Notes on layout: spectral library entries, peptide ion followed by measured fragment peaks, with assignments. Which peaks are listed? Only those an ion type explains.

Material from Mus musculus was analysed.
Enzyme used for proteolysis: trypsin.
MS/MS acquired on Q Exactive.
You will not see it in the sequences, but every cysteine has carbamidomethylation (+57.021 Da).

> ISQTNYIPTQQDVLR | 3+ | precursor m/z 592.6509
[136.076 100] = immonium Y
[158.093 8] = y1-NH3
[173.129 17] = a2
[175.119 50] = y1
[183.113 9] = b2-H2O
[201.124 73] = b2
[288.204 12] = y2
[379.160 16] = int TNY
[387.273 16] = y3
[478.766 16] = y8++
[544.274 9] = b5
[630.357 21] = y5
[707.335 12] = b6
[741.395 9] = y6-NH3
[758.416 19] = y6
[859.463 17] = y7
[938.505 21] = y8-H2O
[956.516 83] = y8
Estimated confidence: 99%

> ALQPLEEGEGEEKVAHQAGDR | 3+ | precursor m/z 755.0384
[157.134 58] = a2
[175.119 33] = y1
[183.150 34] = int PL-CO
[185.129 35] = b2
[187.071 5] = int EG
[211.145 17] = int PL
[226.119 10] = int QP
[241.082 4] = int EE-H2O
[242.150 4] = int LQ
[243.135 11] = int LE
[259.093 3] = int EE
[313.189 17] = b3
[340.186 15] = int PLE
[347.168 12] = y3
[418.204 20] = y4
[469.228 12] = int PLEE
[491.268 4] = y9++
[526.252 3] = int PLEEG
[546.263 20] = y5
[546.777 4] = y10-H2O++
[648.814 15] = y12++
[650.978 5] = y18+++
[683.323 35] = y6
[713.340 3] = y13++
[737.335 3] = y7-NH3
[741.850 27] = y14++
[797.362 13] = y15-H2O++
[806.372 18] = y15++
[853.432 25] = y8
[861.889 11] = y16-H2O++
[870.897 26] = y16++
[927.430 15] = y17++
[966.959 5] = y18-H2O++
[967.464 11] = b9
[975.964 100] = y18++
[981.529 17] = y9
[1031.000 4] = y19-H2O++
[1031.478 14] = y19-NH3++
[1092.561 5] = y10-H2O
[1110.569 10] = y10
[1296.633 17] = y12
[1482.690 13] = y14
Estimated confidence: 99%

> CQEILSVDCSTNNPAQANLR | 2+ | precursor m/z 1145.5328
[175.120 8] = y1
[258.108 6] = int QE
[272.070 8] = b2-NH3
[289.098 46] = b2
[401.114 7] = b3-NH3
[402.247 18] = y3
[418.140 100] = b3
[473.283 27] = y4
[503.227 9] = a4
[514.202 5] = b4-NH3
[531.224 41] = b4
[601.347 8] = y5
[769.428 53] = y7
[883.476 7] = y8
[1098.562 8] = y10
[1185.598 9] = y11
[1345.636 17] = y12
[1346.634 25] = y12 13C
[1460.655 45] = y13
[1559.711 20] = y14
[1646.757 64] = y15
[1759.829 37] = y16
Estimated confidence: 99%